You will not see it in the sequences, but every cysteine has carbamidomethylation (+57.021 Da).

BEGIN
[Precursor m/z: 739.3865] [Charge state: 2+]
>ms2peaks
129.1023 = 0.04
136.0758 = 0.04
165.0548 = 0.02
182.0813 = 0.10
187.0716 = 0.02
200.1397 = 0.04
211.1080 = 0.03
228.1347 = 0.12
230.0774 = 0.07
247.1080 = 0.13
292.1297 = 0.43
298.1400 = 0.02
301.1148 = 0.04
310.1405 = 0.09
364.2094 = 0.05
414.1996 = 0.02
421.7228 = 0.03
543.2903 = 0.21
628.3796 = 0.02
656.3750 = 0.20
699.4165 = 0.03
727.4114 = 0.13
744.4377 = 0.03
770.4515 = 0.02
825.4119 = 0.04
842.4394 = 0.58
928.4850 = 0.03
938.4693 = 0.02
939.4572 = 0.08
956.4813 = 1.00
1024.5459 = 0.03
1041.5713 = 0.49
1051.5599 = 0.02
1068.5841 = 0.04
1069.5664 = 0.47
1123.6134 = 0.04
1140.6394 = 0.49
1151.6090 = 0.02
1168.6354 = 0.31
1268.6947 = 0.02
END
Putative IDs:
1. RVASEIADNIVQY (prob. 99%)
Modifications: none; Molecular formula: C64H104N18O22; Theoretical neutral mass: 1476.7573 Da; Precursor mass error: +0.8 ppm; Matched intensity: 93%; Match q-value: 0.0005; From protein: D-3-phosphoglycerate dehydrogenase (phdh-1, O17626); Taxon: Caenorhabditis elegans; Measured neutral mass: 1476.758 Da; Order not fixed by the main ion series: R1-E5
Peak identities: b9 at 956.4813; b8 at 842.4394; a10 at 1041.5713; a11 at 1140.6394; b10 at 1069.5664; y2-H2O at 292.1297; b11 at 1168.6354; b5 at 543.2903; b6 at 656.3750; b7 at 727.4114; NI internal at 228.1347; y1 at 182.0813; y2 at 310.1405; b9-NH3 at 939.4572; DN internal at 230.0774; b7++ at 364.2094; imm(Y) at 136.0758; ADN internal at 301.1148; NI-CO internal at 200.1397; b8-NH3 at 825.4119; a9 at 928.4850; b8++ at 421.7228; a7 at 699.4165; a6 at 628.3796; AD internal at 187.0716; b11-NH3 at 1151.6090; b10-H2O at 1051.5599; b9-H2O at 938.4693; IADN internal at 414.1996

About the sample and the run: The sample analysed here came from Caenorhabditis elegans. Sample details: strain: syp-4::ha(ie29); gfp::cosa-1(meIs8); genotype: HA-tagged SYP-4, GFP-tagged COSA-1; material: meiotic nuclei from germline; time: young adult (48 hours after L1); medium: peptone-enriched nematode growth medium with E. coli OP50; treatment: bait: anti-HA antibody (SYP-4::HA); extract: anti-HA immunoprecipitation, in-gel digestion. Peptides were generated by digestion with chymotrypsin.